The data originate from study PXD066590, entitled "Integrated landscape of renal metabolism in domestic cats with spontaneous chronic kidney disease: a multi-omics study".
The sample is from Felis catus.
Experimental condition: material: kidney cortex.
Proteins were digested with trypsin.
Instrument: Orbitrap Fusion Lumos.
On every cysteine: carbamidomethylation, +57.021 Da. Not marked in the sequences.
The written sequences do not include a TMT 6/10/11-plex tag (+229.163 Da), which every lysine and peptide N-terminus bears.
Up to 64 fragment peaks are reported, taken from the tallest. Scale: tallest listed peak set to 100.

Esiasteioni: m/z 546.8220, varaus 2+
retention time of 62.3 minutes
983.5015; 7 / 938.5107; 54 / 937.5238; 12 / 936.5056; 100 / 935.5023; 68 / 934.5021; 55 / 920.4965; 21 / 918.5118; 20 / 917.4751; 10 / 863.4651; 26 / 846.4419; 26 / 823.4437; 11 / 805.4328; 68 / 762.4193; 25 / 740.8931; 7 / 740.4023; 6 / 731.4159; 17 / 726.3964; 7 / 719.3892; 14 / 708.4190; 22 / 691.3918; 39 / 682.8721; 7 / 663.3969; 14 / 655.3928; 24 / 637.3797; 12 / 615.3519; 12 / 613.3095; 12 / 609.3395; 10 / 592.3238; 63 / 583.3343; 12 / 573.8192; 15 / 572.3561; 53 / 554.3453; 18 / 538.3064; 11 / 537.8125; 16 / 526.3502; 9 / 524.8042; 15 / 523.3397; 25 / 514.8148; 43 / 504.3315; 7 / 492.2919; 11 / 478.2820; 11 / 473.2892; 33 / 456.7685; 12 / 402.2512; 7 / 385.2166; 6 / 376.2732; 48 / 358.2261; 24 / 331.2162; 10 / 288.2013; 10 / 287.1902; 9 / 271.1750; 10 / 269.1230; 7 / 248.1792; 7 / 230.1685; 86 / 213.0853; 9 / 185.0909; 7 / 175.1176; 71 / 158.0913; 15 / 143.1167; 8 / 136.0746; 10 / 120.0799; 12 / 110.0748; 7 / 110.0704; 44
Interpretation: TFNVNLR
ID confidence: almost certain
Runners-up: nothing close
Molecular formula: C46[13C]4H82N13[15N]O13; Calculated monoisotopic mass: 1091.6290 Da; Cleavages seen: 6 of 6; Precursor neutral mass: 1091.629 Da; Residues the ladder does not order: none
Peak identities:
m/z 120.0799: immonium F
m/z 158.0913: y1-NH3
m/z 175.1176: y1
m/z 230.1685: tag ion
m/z 271.1750: y2-NH3
m/z 288.2013: y2
m/z 331.2162: b1
m/z 385.2166: y3-NH3
m/z 478.2820: b2
m/z 537.8125: p-H2O 2+
m/z 538.3064: p-NH3 2+
m/z 592.3238: b3
m/z 615.3519: y5
m/z 663.3969: a4
m/z 691.3918: b4
m/z 762.4193: y6
m/z 805.4328: b5
m/z 918.5118: b6